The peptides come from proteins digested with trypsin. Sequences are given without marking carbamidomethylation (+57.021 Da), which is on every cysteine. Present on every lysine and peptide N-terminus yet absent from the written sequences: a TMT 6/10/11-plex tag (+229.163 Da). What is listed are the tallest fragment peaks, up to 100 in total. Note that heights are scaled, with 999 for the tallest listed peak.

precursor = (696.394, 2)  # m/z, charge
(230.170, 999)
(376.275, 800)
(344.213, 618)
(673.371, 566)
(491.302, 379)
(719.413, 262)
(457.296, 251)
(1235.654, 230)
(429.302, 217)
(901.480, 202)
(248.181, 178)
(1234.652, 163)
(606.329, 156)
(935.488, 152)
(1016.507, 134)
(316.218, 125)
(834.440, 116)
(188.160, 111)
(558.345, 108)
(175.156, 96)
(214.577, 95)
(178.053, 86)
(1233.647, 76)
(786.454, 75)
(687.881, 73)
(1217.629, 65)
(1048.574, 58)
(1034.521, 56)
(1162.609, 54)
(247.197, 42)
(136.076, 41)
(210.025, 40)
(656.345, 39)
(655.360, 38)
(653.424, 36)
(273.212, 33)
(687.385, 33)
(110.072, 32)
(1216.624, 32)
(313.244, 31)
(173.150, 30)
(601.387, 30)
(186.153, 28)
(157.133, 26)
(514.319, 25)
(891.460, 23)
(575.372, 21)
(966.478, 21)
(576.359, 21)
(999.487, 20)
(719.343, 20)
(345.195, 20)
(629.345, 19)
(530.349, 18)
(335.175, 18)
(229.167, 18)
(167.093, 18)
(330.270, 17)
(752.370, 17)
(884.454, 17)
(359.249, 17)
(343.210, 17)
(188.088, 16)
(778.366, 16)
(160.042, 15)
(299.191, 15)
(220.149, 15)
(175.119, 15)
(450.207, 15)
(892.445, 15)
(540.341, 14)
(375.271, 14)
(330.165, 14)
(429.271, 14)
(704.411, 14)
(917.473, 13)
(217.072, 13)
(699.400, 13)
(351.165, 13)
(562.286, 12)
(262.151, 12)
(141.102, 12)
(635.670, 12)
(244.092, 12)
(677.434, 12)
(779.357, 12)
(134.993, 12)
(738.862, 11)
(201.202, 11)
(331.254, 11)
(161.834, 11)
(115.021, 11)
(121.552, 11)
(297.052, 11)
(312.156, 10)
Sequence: NITDIDDK
Posterior probability: 0.99
Modifications: only the fixed ones
Intensity explained: 71%
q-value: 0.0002
Observed mass: 1390.773 Da
Order not fixed by the main ion series: none
Marked peaks: 376.275 y1, 491.302 y2, 606.329 y3, 719.413 y4, 834.440 y5, 935.488 y6, 1048.574 y7, 344.213 b1, 457.296 b2, 558.345 b3, 673.371 b4, 786.454 b5, 901.480 b6, 1016.507 b7, 359.249 y1-NH3, 917.473 y6-H2O, 655.360 b4-H2O, 656.345 b4-NH3, 884.454 b6-NH3, 999.487 b7-NH3, 316.218 a1, 429.302 a2, 530.349 a3, 687.385 prec-H2O^2+, 687.881 prec-NH3^2+, 312.156 int. ITD-H2O, 330.165 int. ITD, 230.170 tag ion